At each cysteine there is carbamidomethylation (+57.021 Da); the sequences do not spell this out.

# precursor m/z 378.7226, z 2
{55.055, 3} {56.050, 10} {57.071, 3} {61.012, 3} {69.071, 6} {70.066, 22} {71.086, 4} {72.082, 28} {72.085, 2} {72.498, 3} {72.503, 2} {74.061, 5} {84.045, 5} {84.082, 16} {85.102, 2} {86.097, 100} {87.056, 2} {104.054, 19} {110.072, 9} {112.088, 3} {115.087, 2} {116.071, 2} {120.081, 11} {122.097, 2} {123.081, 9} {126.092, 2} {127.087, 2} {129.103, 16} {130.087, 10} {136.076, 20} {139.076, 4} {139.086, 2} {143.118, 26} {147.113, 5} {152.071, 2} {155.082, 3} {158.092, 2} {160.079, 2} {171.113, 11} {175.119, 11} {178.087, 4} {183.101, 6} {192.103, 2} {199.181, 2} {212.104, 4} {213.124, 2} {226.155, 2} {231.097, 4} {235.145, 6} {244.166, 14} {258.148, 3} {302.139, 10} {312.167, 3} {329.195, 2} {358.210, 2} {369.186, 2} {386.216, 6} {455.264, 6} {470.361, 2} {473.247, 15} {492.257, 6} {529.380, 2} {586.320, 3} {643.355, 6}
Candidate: IGISGPGR (confidence 99%)
PTMs: none
Formula: C32H57N11O10
Monoisotopic mass: 755.4290 Da
Backbone bonds with an ion: 6 of 7
Taxon: Nitrospira moscoviensis
Neutral mass: 755.431 Da
Annotation: 70.066 (Imm-P); 86.097 (Imm-L/I); 112.088 (Imm-R-NH3); 127.087 (int. GP-CO); 143.118 (a_2); 155.082 (int. GP); 158.092 (y_1-NH3); 171.113 (b_2); 175.119 (y_1); 212.104 (int. GPG); 312.167 (y_3-NH3); 329.195 (y_3); 369.186 (y_4-NH3); 386.216 (y_4); 473.247 (y_5); 643.355 (y_7)

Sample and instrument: Species: Nitrospira moscoviensis. Sample details: strain: M-1; genome: NZ_CP011801.1; material: cells; medium: NOB mineral salts medium with nitrite; setting: membrane bioreactor, steady state; extract: membrane protein fraction (DDM solubilised). Protease for the digest: trypsin. Acquisition instrument: Q Exactive.